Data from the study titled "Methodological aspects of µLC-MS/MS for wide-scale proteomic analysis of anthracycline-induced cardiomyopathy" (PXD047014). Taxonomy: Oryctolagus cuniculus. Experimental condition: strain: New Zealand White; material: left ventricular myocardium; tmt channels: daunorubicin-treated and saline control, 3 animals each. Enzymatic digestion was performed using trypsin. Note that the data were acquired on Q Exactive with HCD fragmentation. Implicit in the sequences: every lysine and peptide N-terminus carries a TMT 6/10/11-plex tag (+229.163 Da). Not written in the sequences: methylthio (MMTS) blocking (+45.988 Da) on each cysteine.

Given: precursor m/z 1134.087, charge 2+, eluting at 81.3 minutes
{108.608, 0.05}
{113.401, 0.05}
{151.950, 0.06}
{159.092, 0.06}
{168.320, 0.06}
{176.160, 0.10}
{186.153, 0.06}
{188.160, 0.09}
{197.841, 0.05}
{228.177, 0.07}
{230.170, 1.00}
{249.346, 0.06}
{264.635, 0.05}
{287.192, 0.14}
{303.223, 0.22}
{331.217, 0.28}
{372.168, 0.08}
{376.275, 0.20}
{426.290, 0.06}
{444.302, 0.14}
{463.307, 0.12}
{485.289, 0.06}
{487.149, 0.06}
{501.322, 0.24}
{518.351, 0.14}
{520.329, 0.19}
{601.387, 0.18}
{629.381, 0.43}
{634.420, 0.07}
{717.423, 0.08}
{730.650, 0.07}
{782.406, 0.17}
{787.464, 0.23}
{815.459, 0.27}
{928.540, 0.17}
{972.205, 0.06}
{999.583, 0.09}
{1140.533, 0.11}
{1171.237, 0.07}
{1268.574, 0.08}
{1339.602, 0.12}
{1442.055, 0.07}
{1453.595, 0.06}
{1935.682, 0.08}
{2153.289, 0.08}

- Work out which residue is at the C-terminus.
  The residue is lysine (K).

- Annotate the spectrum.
  - y1 +K, 376.275
- y2 +S, 463.307
- y3 +G, 520.329
- y5 +CL, 782.406
- y9, 1268.574
- b1 +T, 331.217
- b2 +L, 444.302
- b3 +G, 501.322
- b4 +Q, 629.381
- b5 +W, 815.459
- b6 +I, 928.540
- b7 +A, 999.583
- b2-18, 426.290
- a1, 303.223
- a4, 601.387
- a5, 787.464
- GQW internal, 372.168
- immonium W, 159.092
- tag ion, 230.170

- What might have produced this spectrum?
  TLGQWIAENQDCLGSK
Confidence in the match: 0.99

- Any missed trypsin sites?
  None were missed.

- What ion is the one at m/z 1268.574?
  The m/z 1268.574 peak is y9, meaning the last 9 residues (ENQDCLGSK), charge 1+.

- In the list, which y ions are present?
  y1, y2, y3, y5 and y9.

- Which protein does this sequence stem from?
  Mannose-6-phosphate isomerase (MPI, A0A5F9CH59), residues 180 to 195.